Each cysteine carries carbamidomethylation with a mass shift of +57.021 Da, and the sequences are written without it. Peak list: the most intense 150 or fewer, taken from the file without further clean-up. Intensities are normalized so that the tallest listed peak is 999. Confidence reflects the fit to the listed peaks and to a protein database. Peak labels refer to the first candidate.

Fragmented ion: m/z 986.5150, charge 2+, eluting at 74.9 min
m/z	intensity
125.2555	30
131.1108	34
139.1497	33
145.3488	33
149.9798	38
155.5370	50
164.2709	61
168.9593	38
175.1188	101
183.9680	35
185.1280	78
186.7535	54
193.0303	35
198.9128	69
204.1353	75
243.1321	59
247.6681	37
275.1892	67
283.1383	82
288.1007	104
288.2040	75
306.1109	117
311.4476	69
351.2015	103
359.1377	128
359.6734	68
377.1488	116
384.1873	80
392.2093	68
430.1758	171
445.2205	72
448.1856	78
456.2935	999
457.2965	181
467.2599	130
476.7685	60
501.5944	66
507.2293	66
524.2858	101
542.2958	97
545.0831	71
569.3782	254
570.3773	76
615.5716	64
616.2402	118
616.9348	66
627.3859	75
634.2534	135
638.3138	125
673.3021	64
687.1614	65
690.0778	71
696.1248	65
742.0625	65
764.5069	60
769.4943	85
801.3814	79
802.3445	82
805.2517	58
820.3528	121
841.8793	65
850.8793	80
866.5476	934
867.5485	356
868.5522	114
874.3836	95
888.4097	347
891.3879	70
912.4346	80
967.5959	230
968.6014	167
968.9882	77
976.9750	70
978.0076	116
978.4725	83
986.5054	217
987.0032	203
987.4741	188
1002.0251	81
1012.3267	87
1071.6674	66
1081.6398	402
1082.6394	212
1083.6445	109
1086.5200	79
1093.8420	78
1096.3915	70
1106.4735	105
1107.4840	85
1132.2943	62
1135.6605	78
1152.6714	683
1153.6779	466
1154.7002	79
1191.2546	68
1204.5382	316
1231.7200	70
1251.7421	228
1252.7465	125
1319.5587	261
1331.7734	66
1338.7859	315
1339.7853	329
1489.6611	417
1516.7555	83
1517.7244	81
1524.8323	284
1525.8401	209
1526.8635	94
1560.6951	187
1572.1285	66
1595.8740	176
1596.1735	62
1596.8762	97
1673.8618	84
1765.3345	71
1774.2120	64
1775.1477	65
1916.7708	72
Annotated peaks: 175.1188 y1, 288.2040 y2, 456.2935 y4, 569.3782 y5, 769.4943 y7, 866.5476 y8, 967.5959 y9, 1081.6398 y10, 1152.6714 y11, 1251.7421 y12, 1338.7859 y13, 1524.8323 y15, 1595.8740 y16, 306.1109 b3, 377.1488 b4, 448.1856 b5, 634.2534 b7, 820.3528 b9, 891.3879 b10, 1106.4735 b12, 1135.6605 y11-NH3, 288.1007 b3-H2O, 359.1377 b4-H2O, 384.1873 b5-CH4SO, 430.1758 b5-H2O, 616.2402 b7-H2O, 802.3445 b9-H2O, 978.0076 precursor-NH3++, 457.2965 y4 13C, 570.3773 y5 13C, 867.5485 y8 13C, 868.5522 y8 13C2, 968.6014 y9 13C, 1082.6394 y10 13C, 1083.6445 y10 13C2, 1107.4840 b12 13C, 1153.6779 y11 13C, 1252.7465 y12 13C, 1339.7853 y13 13C, 1525.8401 y15 13C, 1596.8762 y16 13C
Rank 1: GM[+15.9949]TAAGESVANTPSLLPALR (99%)
Mods: oxidation on M2 | Molecular formula: C83H142N24O29S | Theoretical neutral mass: 1971.0095 Da | Intensity explained: 56% | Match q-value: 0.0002 | Protein match: DAK2 domain protein (cbdbA1187, A0A916KMW4) | Neutral mass: 1971.015 Da
Probable second peptide in the scan: ALAGTAGLDCGVSYTADFGK, 2+, precursor 987.47. Ions: 185.1280 b2, 204.1353 y2, 351.2015 y3, 542.2958 b7, 638.3138 y6, 801.3814 y7, 888.4097 y8, 987.4741 y9, 1086.5200 b12, 1204.5382 y11, 1319.5587 y12, 1489.6611 y14, 1560.6951 y15

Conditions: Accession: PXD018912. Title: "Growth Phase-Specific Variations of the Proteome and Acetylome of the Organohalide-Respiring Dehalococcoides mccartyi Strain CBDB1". In terms of species, the sample is from Dehalococcoides mccartyi CBDB1. Recorded for this sample: strain: CBDB1; material: cells; medium: carbonate-buffered synthetic medium with acetate, hydrogen and 1,2,3-trichlorobenzene. Peptides were produced with trypsin as the protease.